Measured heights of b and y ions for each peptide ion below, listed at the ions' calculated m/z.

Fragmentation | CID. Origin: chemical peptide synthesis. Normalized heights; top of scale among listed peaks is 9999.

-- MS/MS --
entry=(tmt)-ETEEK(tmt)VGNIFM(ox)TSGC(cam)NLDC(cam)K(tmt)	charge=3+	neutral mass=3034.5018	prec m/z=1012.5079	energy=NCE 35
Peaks
MZ=376.276|INT=833 "y1"
MZ=536.306|INT=7499 "y2"
MZ=587.840|INT=2500 "b6++"
MZ=589.303|INT=1666 "b3"
MZ=616.350|INT=833 "b7++"
MZ=651.333|INT=2500 "y3"
MZ=673.372|INT=5834 "b8++"
MZ=715.817|INT=2500 "y10++"
MZ=718.346|INT=833 "b4"
MZ=729.914|INT=5834 "b9++"
MZ=764.417|INT=1666 "y4"
MZ=789.352|INT=1666 "y11++"
MZ=803.448|INT=5834 "b10++"
MZ=876.966|INT=3332 "b11++"
MZ=878.460|INT=1666 "y5"
MZ=927.490|INT=1666 "b12++"
MZ=971.006|INT=4167 "b13++"
MZ=980.960|INT=9164 "y15++"
MZ=999.516|INT=833 "b14++"
MZ=1038.491|INT=1666 "y6"
MZ=1095.512|INT=4167 "y7"
MZ=1136.553|INT=1666 "b16++"
MZ=1159.589|INT=833 "y16++"
MZ=1174.672|INT=1666 "b6"
MZ=1182.544|INT=3332 "y8"
MZ=1193.095|INT=833 "b17++"
MZ=1224.110|INT=1666 "y17++"
MZ=1250.609|INT=9999 "b18++"
MZ=1283.592|INT=4167 "y9"
MZ=1330.624|INT=1666 "b19++"
MZ=1339.155|INT=1666 "y19++"
MZ=1430.628|INT=2500 "y10"
MZ=1458.820|INT=1666 "b9"
MZ=1577.696|INT=1666 "y11"

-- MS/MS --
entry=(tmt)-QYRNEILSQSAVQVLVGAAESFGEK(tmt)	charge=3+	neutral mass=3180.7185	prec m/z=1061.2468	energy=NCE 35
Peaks
MZ=358.229|INT=100 "b1"
MZ=376.276|INT=1500 "y1"
MZ=398.724|INT=100 "y5++"
MZ=463.245|INT=100 "y6++"
MZ=505.318|INT=200 "y2"
MZ=521.292|INT=100 "b2"
MZ=562.340|INT=600 "y3"
MZ=573.827|INT=200 "b7++"
MZ=612.327|INT=100 "y10++"
MZ=617.343|INT=200 "b8++"
MZ=668.869|INT=200 "y11++"
MZ=677.393|INT=200 "b3"
MZ=681.372|INT=200 "b9++"
MZ=709.408|INT=700 "y4"
MZ=718.403|INT=400 "y12++"
MZ=724.888|INT=200 "b10++"
MZ=760.407|INT=900 "b11++"
MZ=782.433|INT=500 "y13++"
MZ=791.436|INT=200 "b4"
MZ=796.440|INT=1300 "y5"
MZ=809.941|INT=1600 "b12++"
MZ=831.967|INT=300 "y14++"
MZ=867.485|INT=300 "y15++"
MZ=873.970|INT=1700 "b13++"
MZ=911.001|INT=600 "y16++"
MZ=920.479|INT=300 "b5"
MZ=923.505|INT=3501 "b14++"
MZ=925.483|INT=3200 "y6"
MZ=975.031|INT=900 "y17++"
MZ=980.047|INT=3798 "b15++"
MZ=996.520|INT=3000 "y7"
MZ=1018.547|INT=1800 "y18++"
MZ=1029.581|INT=9999 "b16++"
MZ=1033.563|INT=3798 "b6"
MZ=1067.557|INT=700 "y8"
MZ=1075.089|INT=200 "y19++"
MZ=1093.610|INT=1800 "b18++"
MZ=1124.578|INT=3100 "y9"
MZ=1129.129|INT=900 "b19++"
MZ=1131.631|INT=100 "y20++"
MZ=1146.647|INT=800 "b7"
MZ=1193.650|INT=1700 "b20++"
MZ=1196.152|INT=700 "y21++"
MZ=1223.647|INT=1200 "y10"
MZ=1233.679|INT=200 "b8"
MZ=1237.166|INT=900 "b21++"
MZ=1253.174|INT=300 "y22++"
MZ=1310.700|INT=1100 "b22++"
MZ=1331.224|INT=400 "y23++"
MZ=1336.731|INT=1000 "y11"
MZ=1339.211|INT=600 "b23++"
MZ=1361.737|INT=300 "b9"
MZ=1403.732|INT=1899 "b24++"
MZ=1412.756|INT=500 "y24++"
MZ=1435.799|INT=500 "y12"
MZ=1519.807|INT=200 "b11"
MZ=1563.858|INT=200 "y13"
MZ=1618.875|INT=300 "b12"
MZ=1746.934|INT=300 "b13"
MZ=1959.086|INT=200 "b15"

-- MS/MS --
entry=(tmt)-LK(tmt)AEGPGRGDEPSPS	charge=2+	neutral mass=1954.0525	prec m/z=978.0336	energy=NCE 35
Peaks
MZ=343.254|INT=100 "b1"
MZ=634.398|INT=400 "b8++"
MZ=662.909|INT=100 "b9++"
MZ=700.512|INT=700 "b2"
MZ=720.422|INT=9999 "b10++"
MZ=771.549|INT=900 "b3"
MZ=784.943|INT=3300 "b11++"
MZ=806.910|INT=400 "y14++"
MZ=833.470|INT=200 "b12++"
MZ=844.380|INT=100 "y8"
MZ=876.986|INT=900 "b13++"
MZ=900.592|INT=3100 "b4"
MZ=901.401|INT=900 "y9"
MZ=925.512|INT=300 "b14++"
MZ=957.613|INT=400 "b5"
MZ=998.454|INT=300 "y10"
MZ=1055.475|INT=1999 "y11"
MZ=1111.688|INT=100 "b7"
MZ=1184.518|INT=200 "y12"
MZ=1255.555|INT=500 "y13"
MZ=1267.789|INT=100 "b8"
MZ=1439.837|INT=600 "b10"
MZ=1568.880|INT=100 "b11"
MZ=1612.813|INT=200 "y14"

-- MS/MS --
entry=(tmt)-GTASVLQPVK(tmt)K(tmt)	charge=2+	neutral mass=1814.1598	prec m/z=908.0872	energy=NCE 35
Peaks
MZ=376.276|INT=1899 "y1"
MZ=388.239|INT=400 "b2"
MZ=459.276|INT=700 "b3"
MZ=529.360|INT=300 "y5++"
MZ=546.308|INT=1999 "b4"
MZ=585.902|INT=300 "y6++"
MZ=635.437|INT=300 "y7++"
MZ=645.377|INT=2900 "b5"
MZ=678.953|INT=400 "y8++"
MZ=714.471|INT=200 "y9++"
MZ=720.453|INT=2300 "b10++"
MZ=733.534|INT=1800 "y2"
MZ=758.461|INT=3501 "b6"
MZ=764.995|INT=800 "y10++"
MZ=832.602|INT=600 "y3"
MZ=886.520|INT=9999 "b7"
MZ=929.655|INT=9301 "y4"
MZ=983.572|INT=200 "b8"
MZ=1057.713|INT=1800 "y5"
MZ=1082.641|INT=900 "b9"
MZ=1170.797|INT=2700 "y6"
MZ=1269.866|INT=600 "y7"
MZ=1356.898|INT=800 "y8"
MZ=1427.935|INT=400 "y9"
MZ=1439.899|INT=1700 "b10"
MZ=1528.983|INT=200 "y10"

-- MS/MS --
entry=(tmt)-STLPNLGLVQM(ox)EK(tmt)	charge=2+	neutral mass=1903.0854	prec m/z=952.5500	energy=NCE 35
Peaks
MZ=317.202|INT=1000 "b1"
MZ=376.276|INT=1999 "y1"
MZ=418.250|INT=5000 "b2"
MZ=505.318|INT=1000 "y2"
MZ=531.334|INT=8700 "b3"
MZ=581.839|INT=100 "y8++"
MZ=652.354|INT=900 "y3"
MZ=687.387|INT=900 "y10++"
MZ=742.430|INT=2600 "b5"
MZ=780.412|INT=2300 "y4"
MZ=794.453|INT=200 "y12++"
MZ=855.514|INT=3798 "b6"
MZ=879.481|INT=2600 "y5"
MZ=912.535|INT=4399 "b7"
MZ=992.565|INT=600 "y6"
MZ=1025.619|INT=2900 "b8"
MZ=1049.586|INT=3000 "y7"
MZ=1124.688|INT=4199 "b9"
MZ=1162.670|INT=1000 "y8"
MZ=1252.746|INT=1999 "b10"
MZ=1276.713|INT=200 "y9"
MZ=1373.766|INT=9999 "y10"
MZ=1399.782|INT=500 "b11"
MZ=1486.850|INT=800 "y11"
MZ=1528.824|INT=1300 "b12"
MZ=1587.898|INT=400 "y12"

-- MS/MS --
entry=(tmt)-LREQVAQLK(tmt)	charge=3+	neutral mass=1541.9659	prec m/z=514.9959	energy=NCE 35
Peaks
MZ=250.181|INT=732 "b2++"
MZ=314.703|INT=2683 "b3++"
MZ=343.254|INT=732 "b1"
MZ=344.731|INT=244 "y4++"
MZ=376.276|INT=9755 "y1"
MZ=378.732|INT=2683 "b4++"
MZ=428.266|INT=2439 "b5++"
MZ=458.295|INT=488 "y6++"
MZ=463.785|INT=6098 "b6++"
MZ=489.360|INT=9999 "y2"
MZ=499.355|INT=2927 "b2"
MZ=527.814|INT=7802 "b7++"
MZ=584.356|INT=3901 "b8++"
MZ=600.867|INT=3171 "y8++"
MZ=617.418|INT=4877 "y3"
MZ=628.398|INT=1219 "b3"
MZ=688.456|INT=4877 "y4"
MZ=756.457|INT=488 "b4"
MZ=787.524|INT=975 "y5"
MZ=855.525|INT=732 "b5"
MZ=915.582|INT=488 "y6"
MZ=926.562|INT=975 "b6"
MZ=1054.621|INT=975 "b7"
MZ=1167.705|INT=488 "b8"

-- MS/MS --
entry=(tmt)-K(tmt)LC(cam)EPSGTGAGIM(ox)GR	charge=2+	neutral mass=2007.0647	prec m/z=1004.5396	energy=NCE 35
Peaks
MZ=587.428|INT=4082 "b1"
MZ=677.340|INT=816 "y7"
MZ=700.512|INT=2245 "b2"
MZ=730.403|INT=408 "b10++"
MZ=758.913|INT=1428 "b11++"
MZ=778.388|INT=612 "y8"
MZ=815.455|INT=2448 "b12++"
MZ=835.409|INT=816 "y9"
MZ=860.543|INT=1428 "b3"
MZ=888.973|INT=612 "b13++"
MZ=917.484|INT=1020 "b14++"
MZ=922.441|INT=204 "y10"
MZ=989.585|INT=9999 "b4"
MZ=1019.494|INT=5507 "y11"
MZ=1086.638|INT=612 "b5"
MZ=1148.536|INT=612 "y12"
MZ=1173.670|INT=816 "b6"
MZ=1230.692|INT=612 "b7"
MZ=1308.567|INT=1632 "y13"
MZ=1331.739|INT=408 "b8"
MZ=1388.761|INT=408 "b9"
MZ=1421.651|INT=2041 "y14"
MZ=1459.798|INT=612 "b10"
MZ=1516.819|INT=408 "b11"
MZ=1629.903|INT=816 "b12"
MZ=1833.960|INT=408 "b14"

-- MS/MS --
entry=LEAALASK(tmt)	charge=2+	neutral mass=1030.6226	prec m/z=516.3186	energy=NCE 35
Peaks
MZ=243.134|INT=800 "b2"
MZ=314.171|INT=1200 "b3"
MZ=324.218|INT=200 "y4++"
MZ=376.276|INT=4199 "y1"
MZ=385.208|INT=1999 "b4"
MZ=395.255|INT=1100 "y6++"
MZ=459.777|INT=100 "y7++"
MZ=463.308|INT=9799 "y2"
MZ=498.292|INT=5497 "b5"
MZ=534.345|INT=9999 "y3"
MZ=569.329|INT=5600 "b6"
MZ=647.429|INT=3401 "y4"
MZ=656.361|INT=1999 "b7"
MZ=718.466|INT=1000 "y5"
MZ=789.503|INT=1100 "y6"

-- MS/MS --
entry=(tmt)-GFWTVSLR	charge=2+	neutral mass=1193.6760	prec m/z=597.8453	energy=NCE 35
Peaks
MZ=175.119|INT=1700 "y1"
MZ=287.192|INT=1899 "b1"
MZ=288.203|INT=1500 "y2"
MZ=375.235|INT=800 "y3"
MZ=434.260|INT=3401 "b2"
MZ=454.753|INT=1899 "y7++"
MZ=474.303|INT=1700 "y4"
MZ=575.351|INT=8398 "y5"
MZ=620.339|INT=3401 "b3"
MZ=721.387|INT=7402 "b4"
MZ=761.430|INT=3701 "y6"
MZ=820.456|INT=8700 "b5"
MZ=907.488|INT=9999 "b6"
MZ=908.499|INT=6601 "y7"
MZ=1020.572|INT=3601 "b7"

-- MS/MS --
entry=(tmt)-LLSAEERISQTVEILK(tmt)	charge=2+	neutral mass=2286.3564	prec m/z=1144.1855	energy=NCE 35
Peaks
MZ=343.254|INT=870 "b1"
MZ=376.276|INT=6957 "y1"
MZ=456.338|INT=1305 "b2"
MZ=489.360|INT=6088 "y2"
MZ=543.370|INT=1739 "b3"
MZ=602.444|INT=6523 "y3"
MZ=614.407|INT=1305 "b4"
MZ=678.888|INT=435 "b10++"
MZ=708.443|INT=2174 "y10++"
MZ=729.412|INT=1739 "b11++"
MZ=731.486|INT=3479 "y4"
MZ=743.450|INT=3479 "b5"
MZ=772.964|INT=3479 "y11++"
MZ=778.946|INT=1739 "b12++"
MZ=830.555|INT=2610 "y5"
MZ=843.467|INT=9564 "b13++"
MZ=872.493|INT=4348 "b6"
MZ=900.009|INT=8261 "b14++"
MZ=916.520|INT=2174 "y14++"
MZ=931.603|INT=6088 "y6"
MZ=956.551|INT=4348 "b15++"
MZ=973.062|INT=2610 "y15++"
MZ=1028.594|INT=3479 "b7"
MZ=1059.661|INT=5219 "y7"
MZ=1146.693|INT=870 "y8"
MZ=1228.710|INT=1739 "b9"
MZ=1259.777|INT=2174 "y9"
MZ=1356.768|INT=3044 "b10"
MZ=1415.878|INT=3913 "y10"
MZ=1457.816|INT=2174 "b11"
MZ=1544.921|INT=3913 "y11"
MZ=1556.885|INT=3913 "b12"
MZ=1673.964|INT=870 "y12"
MZ=1685.927|INT=9564 "b13"
MZ=1745.001|INT=1305 "y13"
MZ=1799.011|INT=6523 "b14"
MZ=1832.033|INT=1739 "y14"
MZ=1912.095|INT=9999 "b15"
MZ=1945.117|INT=1739 "y15"

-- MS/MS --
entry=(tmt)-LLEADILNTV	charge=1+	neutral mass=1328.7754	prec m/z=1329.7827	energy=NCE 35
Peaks
MZ=456.338|INT=600 "b2"
MZ=585.381|INT=1800 "b3"
MZ=656.418|INT=1200 "b4"
MZ=674.372|INT=100 "y6"
MZ=771.445|INT=9999 "b5"
MZ=884.529|INT=7699 "b6"
MZ=997.613|INT=7997 "b7"
MZ=1111.656|INT=5800 "b8"
MZ=1212.704|INT=4399 "b9"